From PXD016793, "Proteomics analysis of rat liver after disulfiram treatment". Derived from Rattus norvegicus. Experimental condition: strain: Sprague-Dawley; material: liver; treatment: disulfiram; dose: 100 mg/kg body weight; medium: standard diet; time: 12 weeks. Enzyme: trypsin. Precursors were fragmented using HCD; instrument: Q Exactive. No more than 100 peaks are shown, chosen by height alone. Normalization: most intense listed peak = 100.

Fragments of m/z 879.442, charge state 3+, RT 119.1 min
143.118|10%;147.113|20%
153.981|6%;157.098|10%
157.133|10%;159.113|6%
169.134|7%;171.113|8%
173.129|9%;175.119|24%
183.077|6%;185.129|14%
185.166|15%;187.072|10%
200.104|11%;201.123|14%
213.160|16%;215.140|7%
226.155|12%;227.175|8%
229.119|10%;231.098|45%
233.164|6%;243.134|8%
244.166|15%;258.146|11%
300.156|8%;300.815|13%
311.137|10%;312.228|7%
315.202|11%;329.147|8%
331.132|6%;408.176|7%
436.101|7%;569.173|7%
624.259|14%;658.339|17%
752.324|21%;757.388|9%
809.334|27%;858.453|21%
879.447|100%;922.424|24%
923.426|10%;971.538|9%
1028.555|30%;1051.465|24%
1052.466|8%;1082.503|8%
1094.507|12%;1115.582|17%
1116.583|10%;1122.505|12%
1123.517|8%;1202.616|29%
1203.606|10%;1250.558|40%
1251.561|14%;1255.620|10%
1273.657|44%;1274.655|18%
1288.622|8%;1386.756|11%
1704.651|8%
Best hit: HEEEVQGLEAQIASSGLTVEVDAPK - 99%
Modifications: none; Molecular formula: C112H182N30O43; Theoretical neutral mass: 2635.2977 Da; Matched intensity: 63%; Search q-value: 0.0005; Source protein: Keratin, type I cytoskeletal 18 (Krt18, Q5BJY9); Location: 210-234; Organism: Rattus norvegicus; Observed mass: 2635.304 Da; Stretches of unproven order: H1-V5, T18-V19, E20-D22
Assignments:
ion	m/z
y1	147.113
y2	244.166
y3	315.202
y6	658.339
y8	858.453
y9	971.538
y10	1028.555
y11	1115.582
y12	1202.616
y13	1273.657
y14	1386.756
b5	624.259
b6	752.324
b7	809.334
b8	922.424
b9	1051.465
b10	1122.505
b11	1250.558
y2-H2O	226.155
a10	1094.507
internal GL-CO	143.118
internal IA-CO	157.133
internal GL	171.113
internal TV-CO	173.129
internal IA	185.129
internal DA	187.072
internal AQ	200.104
internal TV	201.123
internal LT	215.140
internal EV	229.119
internal LE	243.134
internal SGL	258.146
internal GLE	300.156
internal EAQ	329.147
b8 isotope	923.426
b9 isotope	1052.466
y11 isotope	1116.583
b10 isotope	1123.517
b11 isotope	1251.561
y13 isotope	1274.655